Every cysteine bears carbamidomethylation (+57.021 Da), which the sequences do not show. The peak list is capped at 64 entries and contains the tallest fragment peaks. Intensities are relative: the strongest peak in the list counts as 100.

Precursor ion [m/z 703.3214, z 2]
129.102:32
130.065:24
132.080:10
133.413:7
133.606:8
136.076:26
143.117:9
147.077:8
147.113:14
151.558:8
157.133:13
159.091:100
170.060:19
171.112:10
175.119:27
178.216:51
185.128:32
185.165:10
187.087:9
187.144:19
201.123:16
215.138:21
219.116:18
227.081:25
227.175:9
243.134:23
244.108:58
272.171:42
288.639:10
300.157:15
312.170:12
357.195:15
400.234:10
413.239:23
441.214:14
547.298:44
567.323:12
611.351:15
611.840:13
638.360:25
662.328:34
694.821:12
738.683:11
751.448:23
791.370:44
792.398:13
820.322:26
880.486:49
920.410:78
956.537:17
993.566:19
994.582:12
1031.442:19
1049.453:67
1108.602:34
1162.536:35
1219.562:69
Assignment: WGLEEEDFQPR, 99%
Chemical formula: C63H88N16O21
Calculated mass: 1404.6310 Da
Precursor error: -2.0 ppm
Matched intensity: 51%
Source protein: Endoplasmic reticulum protein SC65 (P3H4, Q92791)
Neutral mass: 1404.628 Da
Stretches of unproven order: none
Fragment ions: int(GL-CO) 143.117; imm W 159.091; int(GL) 171.112; y1 175.119; int(LE-CO) 215.138; int(LE) 243.134; b2 244.108; y2 272.171; int(GLE) 300.157; b3 357.195; y3 400.234; y4 547.298; y5 662.328; y6 791.370; y7 920.410; y8-H2O 1031.442; y8 1049.453; y9 1162.536; y10 1219.562

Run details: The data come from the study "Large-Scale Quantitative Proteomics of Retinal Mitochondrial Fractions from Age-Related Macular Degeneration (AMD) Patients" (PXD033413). The specimen is from Homo sapiens. Conditions of this sample: material: retinal pigment epithelium, organelle-enriched fraction; clinical group: no AMD (Minnesota Grading System stage 1). Proteolytic enzyme: trypsin. Analysis was carried out on Orbitrap Fusion Lumos.